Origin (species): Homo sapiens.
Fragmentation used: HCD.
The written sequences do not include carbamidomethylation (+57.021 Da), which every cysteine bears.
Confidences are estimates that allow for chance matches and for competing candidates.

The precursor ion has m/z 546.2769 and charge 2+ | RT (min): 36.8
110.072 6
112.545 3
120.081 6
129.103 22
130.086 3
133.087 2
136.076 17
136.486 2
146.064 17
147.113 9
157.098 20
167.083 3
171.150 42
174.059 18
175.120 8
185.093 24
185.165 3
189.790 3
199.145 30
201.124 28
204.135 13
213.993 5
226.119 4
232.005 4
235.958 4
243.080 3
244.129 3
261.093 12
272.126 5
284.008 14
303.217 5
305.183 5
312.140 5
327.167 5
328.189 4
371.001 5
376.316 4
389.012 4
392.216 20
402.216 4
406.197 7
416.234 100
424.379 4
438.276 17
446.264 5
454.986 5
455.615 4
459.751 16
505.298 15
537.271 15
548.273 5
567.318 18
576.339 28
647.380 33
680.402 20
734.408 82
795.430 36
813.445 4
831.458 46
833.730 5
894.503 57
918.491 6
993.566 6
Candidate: [Acetyl]-MSPSAALSTGK
Assignment confidence: confident
PTMs: acetylation on the N-terminus
Formula: C45H78N12O17S
Backbone bonds with an ion: 10 of 10
Source protein: Retinoic acid receptor RXR-gamma (RXRG, P48443)
Position in protein: 27-37
Stretches of unproven order: none
Annotation:
129.103	y(1)-H2O
130.086	y(1)-NH3
146.064	a(1)
147.113	y(1)
157.098	int(SP-CO)
167.083	int(SP-H2O)
174.059	b(1)
185.093	int(SP)
201.124	int(LS)
204.135	y(2)
243.080	b(2)-H2O
261.093	b(2)
272.126	int(SPS)
305.183	y(3)
327.167	int(PSAA)
392.216	y(4)
416.234	y(9)^2
459.751	y(10)^2
505.298	y(5)
537.271	prec-H2O^2
576.339	y(6)
647.380	y(7)
734.408	y(8)
813.445	y(9)-H2O
831.458	y(9)
918.491	y(10)